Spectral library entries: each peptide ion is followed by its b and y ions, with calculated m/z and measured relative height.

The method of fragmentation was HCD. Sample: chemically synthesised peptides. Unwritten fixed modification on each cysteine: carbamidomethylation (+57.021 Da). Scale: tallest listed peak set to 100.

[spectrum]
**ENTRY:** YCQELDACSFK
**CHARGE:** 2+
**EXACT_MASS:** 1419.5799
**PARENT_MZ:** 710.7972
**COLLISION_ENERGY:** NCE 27
| Mass | Relative (%) | ion |
| :-: | :-: | :-: |
| 147.1128 | 7 | y1 |
| 294.1812 | 8 | y2 |
| 324.1013 | 88 | b2 |
| 381.2133 | 18 | y3 |
| 420.6996 | 2 | y7^2+ |
| 452.1598 | 16 | b3 |
| 541.2439 | 20 | y4 |
| 549.2502 | 4 | y9^2+ |
| 581.2025 | 17 | b4 |
| 612.2810 | 39 | y5 |
| 629.2656 | 51 | y10^2+ |
| 694.2865 | 4 | b5 |
| 727.3079 | 61 | y6 |
| 809.3134 | 3 | b6 |
| 840.3920 | 59 | y7 |
| 880.3505 | 1 | b7 |
| 969.4346 | 73 | y8 |
| 1097.4932 | 100 | y9 |
| 1257.5238 | 9 | y10 |

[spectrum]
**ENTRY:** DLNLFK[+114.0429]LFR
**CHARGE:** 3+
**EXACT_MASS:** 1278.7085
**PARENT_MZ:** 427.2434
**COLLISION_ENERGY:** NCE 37
| Mass | Relative (%) | ion |
| :-: | :-: | :-: |
| 175.1190 | 53 | y1 |
| 229.1183 | 27 | b2 |
| 322.1874 | 67 | y2 |
| 339.2083 | 4 | y4^2+ |
| 343.1612 | 20 | b3 |
| 412.7425 | 9 | y5^2+ |
| 435.2714 | 100 | y3 |
| 456.2453 | 3 | b4 |
| 677.4093 | 56 | y4 |
| 824.4777 | 59 | y5 |
| 937.5618 | 9 | y6 |

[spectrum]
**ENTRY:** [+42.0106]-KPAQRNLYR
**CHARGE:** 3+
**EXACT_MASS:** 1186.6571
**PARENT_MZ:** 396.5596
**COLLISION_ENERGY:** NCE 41
| Mass | Relative (%) | ion |
| :-: | :-: | :-: |
| 171.1128 | 31 | b1 |
| 175.1190 | 100 | y1 |
| 338.1823 | 22 | y2 |
| 361.2088 | 9 | y5^2+ |
| 425.2381 | 19 | y6^2+ |
| 425.7483 | 5 | b7^2+ |
| 451.2664 | 12 | y3 |
| 460.7567 | 73 | y7^2+ |
| 509.2831 | 82 | y8^2+ |
| 565.3093 | 31 | y4 |

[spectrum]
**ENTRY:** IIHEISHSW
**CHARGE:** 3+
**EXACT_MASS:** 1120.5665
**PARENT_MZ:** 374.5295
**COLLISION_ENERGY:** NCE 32
| Mass | Relative (%) | ion |
| :-: | :-: | :-: |
| 205.0972 | 43 | y1 |
| 227.1754 | 3 | b2 |
| 292.1292 | 59 | y2 |
| 347.2001 | 2 | b6^2+ |
| 364.2343 | 23 | b3 |
| 429.1881 | 21 | y3 |
| 448.2065 | 100 | y7^2+ |
| 493.2769 | 17 | b4 |
| 504.7485 | 18 | y8^2+ |
| 516.2201 | 24 | y4 |
| 606.3610 | 2 | b5 |
| 629.3042 | 17 | y5 |
| 693.3930 | 4 | b6 |
| 758.3468 | 42 | y6 |
| 895.4057 | 8 | y7 |

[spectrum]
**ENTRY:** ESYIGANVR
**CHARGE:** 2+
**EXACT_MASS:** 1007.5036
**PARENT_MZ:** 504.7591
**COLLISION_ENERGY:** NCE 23
| Mass | Relative (%) | ion |
| :-: | :-: | :-: |
| 175.1190 | 2 | y1 |
| 217.0819 | 4 | b2 |
| 274.1874 | 1 | y2 |
| 315.1901 | 5 | y6^2+ |
| 380.1452 | 11 | b3 |
| 388.2303 | 6 | y3 |
| 396.7218 | 5 | y7^2+ |
| 459.2674 | 8 | y4 |
| 493.2293 | 3 | b4 |
| 516.2889 | 100 | y5 |
| 629.3729 | 23 | y6 |
| 792.4363 | 10 | y7 |
| 879.4683 | 1 | y8 |

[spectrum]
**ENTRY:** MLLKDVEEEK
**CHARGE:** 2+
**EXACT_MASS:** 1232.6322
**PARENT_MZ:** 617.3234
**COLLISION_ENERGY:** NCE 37
| Mass | Relative (%) | ion |
| :-: | :-: | :-: |
| 147.1128 | 97 | y1 |
| 245.1318 | 100 | b2 |
| 276.1554 | 23 | y2 |
| 405.1980 | 13 | y3 |
| 495.2611 | 13 | y8^2+ |
| 534.2406 | 23 | y4 |
| 551.8032 | 10 | y9^2+ |
| 633.3090 | 32 | y5 |
| 748.3359 | 73 | y6 |
| 829.4488 | 8 | b7 |
| 876.4309 | 58 | y7 |
| 989.5150 | 42 | y8 |